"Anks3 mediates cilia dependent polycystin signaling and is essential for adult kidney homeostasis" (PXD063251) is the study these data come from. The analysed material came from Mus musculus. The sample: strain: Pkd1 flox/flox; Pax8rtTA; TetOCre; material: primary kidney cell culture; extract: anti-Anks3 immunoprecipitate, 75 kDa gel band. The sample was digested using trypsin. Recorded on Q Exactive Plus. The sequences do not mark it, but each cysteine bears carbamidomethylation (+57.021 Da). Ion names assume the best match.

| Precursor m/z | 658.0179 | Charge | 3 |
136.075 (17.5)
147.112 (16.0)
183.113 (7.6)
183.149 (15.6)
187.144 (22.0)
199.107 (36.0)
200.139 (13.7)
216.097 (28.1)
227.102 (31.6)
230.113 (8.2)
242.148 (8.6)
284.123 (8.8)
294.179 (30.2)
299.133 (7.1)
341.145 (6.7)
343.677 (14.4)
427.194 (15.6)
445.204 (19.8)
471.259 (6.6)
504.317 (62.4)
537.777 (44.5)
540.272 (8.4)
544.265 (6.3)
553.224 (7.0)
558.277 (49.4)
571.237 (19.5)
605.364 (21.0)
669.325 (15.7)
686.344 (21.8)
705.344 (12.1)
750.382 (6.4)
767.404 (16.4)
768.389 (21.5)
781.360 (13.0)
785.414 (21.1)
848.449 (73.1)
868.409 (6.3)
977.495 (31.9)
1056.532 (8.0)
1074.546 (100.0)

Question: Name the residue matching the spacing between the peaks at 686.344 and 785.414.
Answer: A difference of 99.070 is observed; it matches valine (V), residue mass 99.068.

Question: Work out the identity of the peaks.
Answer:
147.112 → y1
294.179 → y2
504.317 → y4
605.364 → y5
848.449 → y8
977.495 → y9
1074.546 → y10
537.777 → y10++
216.097 → b2
445.204 → b4
686.344 → b6
785.414 → b7
1056.532 → y10-H2O
299.133 → b3-H2O
427.194 → b4-H2O
540.272 → b5-H2O
669.325 → b6-NH3
767.404 → b7-H2O
768.389 → b7-NH3
199.107 → internal TP
227.102 → internal PE
230.113 → internal TQ
242.148 → internal QI
284.123 → internal PEG
341.145 → internal PEGG
571.237 → internal PEGGET

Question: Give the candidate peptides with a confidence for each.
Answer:
  TNTQIQVLPEGGETPIFK (0.99)